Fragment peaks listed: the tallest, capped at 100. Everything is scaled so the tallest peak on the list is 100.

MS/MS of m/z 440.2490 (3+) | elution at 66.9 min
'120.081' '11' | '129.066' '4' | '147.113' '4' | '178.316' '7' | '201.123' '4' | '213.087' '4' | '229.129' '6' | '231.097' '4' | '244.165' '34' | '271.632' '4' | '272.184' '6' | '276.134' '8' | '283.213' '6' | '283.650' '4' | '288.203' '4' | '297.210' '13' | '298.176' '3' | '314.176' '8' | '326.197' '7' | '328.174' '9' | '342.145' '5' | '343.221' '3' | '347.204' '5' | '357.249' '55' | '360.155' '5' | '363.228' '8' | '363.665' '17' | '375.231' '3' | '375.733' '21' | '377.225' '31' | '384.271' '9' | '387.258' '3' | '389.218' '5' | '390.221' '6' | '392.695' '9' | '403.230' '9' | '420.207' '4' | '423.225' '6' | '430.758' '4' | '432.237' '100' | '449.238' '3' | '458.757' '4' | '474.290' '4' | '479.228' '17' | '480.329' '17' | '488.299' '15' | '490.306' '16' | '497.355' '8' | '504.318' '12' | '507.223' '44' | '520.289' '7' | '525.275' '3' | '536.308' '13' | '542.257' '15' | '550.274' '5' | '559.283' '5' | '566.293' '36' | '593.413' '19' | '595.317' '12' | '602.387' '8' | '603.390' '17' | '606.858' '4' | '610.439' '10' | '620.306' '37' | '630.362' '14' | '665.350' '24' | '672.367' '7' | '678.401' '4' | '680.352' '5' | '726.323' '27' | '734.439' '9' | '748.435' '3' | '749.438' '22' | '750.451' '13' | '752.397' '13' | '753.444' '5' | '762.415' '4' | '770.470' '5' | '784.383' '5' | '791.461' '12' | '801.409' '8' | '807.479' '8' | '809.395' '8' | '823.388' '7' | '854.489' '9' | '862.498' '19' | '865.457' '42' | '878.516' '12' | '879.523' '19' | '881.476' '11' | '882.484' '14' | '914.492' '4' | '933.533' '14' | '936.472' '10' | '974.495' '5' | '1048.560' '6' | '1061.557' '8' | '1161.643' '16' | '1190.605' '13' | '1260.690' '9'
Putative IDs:
* IRPLIC(cam)YDLR (prob. 99%)
Modified residues: carbamidomethylation on C6
Calculated mass: 1317.7227 Da
Error: +1.9 ppm
Observed mass: 1317.725 Da
Residues whose order the peaks leave open: none
Ion assignments: y2 288.20, y3 403.23, y4 566.29, y4++ 283.65, y5 726.32, y5++ 363.67, y6++ 420.21, y8++ 525.28, z2 272.18, z4 550.27, z6 823.39, z7 936.47, z9++ 595.32, b4 480.33, b5 593.41, b5++ 297.21, b6 753.44, b6++ 377.23, b7++ 458.76, c3 384.27, c4 497.36, c5 610.44, c6 770.47, c7 933.53, c8 1048.56, c9 1161.64

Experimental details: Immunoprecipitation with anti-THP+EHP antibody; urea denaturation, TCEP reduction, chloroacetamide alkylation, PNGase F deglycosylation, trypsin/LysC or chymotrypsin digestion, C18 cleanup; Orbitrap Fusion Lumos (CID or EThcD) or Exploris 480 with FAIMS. Sample conditions: organism: Homo sapiens; method: Orbitrap Fusion Lumos, trypsin digest, EThcD. Digested with trypsin. Frag. method: EThcD.